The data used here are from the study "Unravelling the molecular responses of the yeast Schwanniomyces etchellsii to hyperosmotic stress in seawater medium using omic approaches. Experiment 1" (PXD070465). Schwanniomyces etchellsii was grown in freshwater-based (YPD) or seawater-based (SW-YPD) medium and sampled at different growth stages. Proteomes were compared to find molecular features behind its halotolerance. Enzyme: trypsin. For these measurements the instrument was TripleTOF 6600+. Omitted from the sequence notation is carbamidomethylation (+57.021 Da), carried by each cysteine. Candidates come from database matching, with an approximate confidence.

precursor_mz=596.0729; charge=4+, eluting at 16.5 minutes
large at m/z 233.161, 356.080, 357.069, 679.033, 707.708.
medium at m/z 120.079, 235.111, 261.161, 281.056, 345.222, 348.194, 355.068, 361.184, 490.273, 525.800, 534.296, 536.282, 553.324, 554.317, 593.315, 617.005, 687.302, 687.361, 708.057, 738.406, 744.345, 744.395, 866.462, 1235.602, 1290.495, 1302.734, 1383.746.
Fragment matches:
- 345.222: y3
- 553.324: y5
- 738.406: y7
- 866.462: y8
- 490.273: y9^2
- 525.800: y10^2
- 707.708: y20^3
- 261.161: b2
- 348.194: b3
- 534.296: b5
- 235.111: int. FS
- 120.079: F immonium
Putative peptide: LFSSVAEKNNQLAIQNAHAVAR
Reliability: 90%
Mods: none
Elemental formula: C103H169N33O32
Monoisotopic mass: 2380.2611 Da
Error: +0.6 ppm
Explained intensity: 40%
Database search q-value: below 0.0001
Precursor neutral mass: 2380.262 Da